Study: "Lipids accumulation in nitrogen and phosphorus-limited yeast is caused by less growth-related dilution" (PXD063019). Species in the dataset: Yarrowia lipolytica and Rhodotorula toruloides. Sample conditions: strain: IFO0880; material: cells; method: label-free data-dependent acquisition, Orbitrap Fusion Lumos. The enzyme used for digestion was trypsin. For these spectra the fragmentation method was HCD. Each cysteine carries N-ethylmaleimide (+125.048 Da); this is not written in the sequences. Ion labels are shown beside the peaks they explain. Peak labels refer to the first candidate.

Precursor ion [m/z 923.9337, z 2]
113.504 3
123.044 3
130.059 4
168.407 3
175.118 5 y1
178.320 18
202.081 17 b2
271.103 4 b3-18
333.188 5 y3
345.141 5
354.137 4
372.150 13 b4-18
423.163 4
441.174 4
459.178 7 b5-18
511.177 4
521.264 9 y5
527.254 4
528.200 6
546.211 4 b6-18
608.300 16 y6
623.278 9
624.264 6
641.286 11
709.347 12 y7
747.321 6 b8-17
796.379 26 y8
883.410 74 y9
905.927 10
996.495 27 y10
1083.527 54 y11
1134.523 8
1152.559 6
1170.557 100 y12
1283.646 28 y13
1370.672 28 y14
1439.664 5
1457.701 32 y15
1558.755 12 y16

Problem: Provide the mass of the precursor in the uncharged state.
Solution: 1845.853 Da. Working: subtract the proton mass 1.00728 from the m/z, then multiply by 2.

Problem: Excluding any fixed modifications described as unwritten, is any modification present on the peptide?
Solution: No, nothing to report.

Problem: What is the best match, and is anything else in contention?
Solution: NSSTSSLSSLSSTSSTASR
Certainty: 99%

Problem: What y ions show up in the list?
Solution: y1, y3, y5, y6, y7, y8, y9, y10, y11, y12, y13, y14, y15 and y16.

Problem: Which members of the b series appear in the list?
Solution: b2.

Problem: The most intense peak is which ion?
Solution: What appears at m/z 1170.557 is y12, namely the last 12 residues (SSLSSTSSTASR), charge 1+.

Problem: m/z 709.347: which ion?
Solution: You are looking at y7 at m/z 709.347, which corresponds to the last 7 residues (TSSTASR), charge 1+.